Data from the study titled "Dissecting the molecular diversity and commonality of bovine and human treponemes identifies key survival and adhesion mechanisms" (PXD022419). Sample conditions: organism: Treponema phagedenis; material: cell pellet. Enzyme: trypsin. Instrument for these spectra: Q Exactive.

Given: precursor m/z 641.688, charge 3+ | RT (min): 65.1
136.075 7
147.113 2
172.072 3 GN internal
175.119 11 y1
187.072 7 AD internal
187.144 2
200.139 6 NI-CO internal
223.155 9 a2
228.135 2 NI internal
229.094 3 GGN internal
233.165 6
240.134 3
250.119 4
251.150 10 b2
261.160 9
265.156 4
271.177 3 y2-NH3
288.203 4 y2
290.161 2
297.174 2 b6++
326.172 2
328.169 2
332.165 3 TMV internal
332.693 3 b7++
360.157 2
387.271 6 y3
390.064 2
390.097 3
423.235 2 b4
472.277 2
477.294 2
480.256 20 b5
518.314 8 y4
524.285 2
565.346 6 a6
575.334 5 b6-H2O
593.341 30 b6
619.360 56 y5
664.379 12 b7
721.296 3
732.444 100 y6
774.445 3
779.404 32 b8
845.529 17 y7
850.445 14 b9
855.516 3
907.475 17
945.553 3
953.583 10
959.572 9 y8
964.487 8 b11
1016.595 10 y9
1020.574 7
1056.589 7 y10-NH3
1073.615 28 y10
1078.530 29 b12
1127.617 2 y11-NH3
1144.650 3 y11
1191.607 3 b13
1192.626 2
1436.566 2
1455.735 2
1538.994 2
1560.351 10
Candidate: HITAGIADAGGNIITMVIR
Certainty: confident, 99%
Modifications: none | Monoisotopic mass: 1922.0408 Da | Intensity explained: 80% | Bonds covered: 16 of 18 | Measured neutral mass: 1922.042 Da | Order not fixed by the main ion series: H1-I2, T3-A4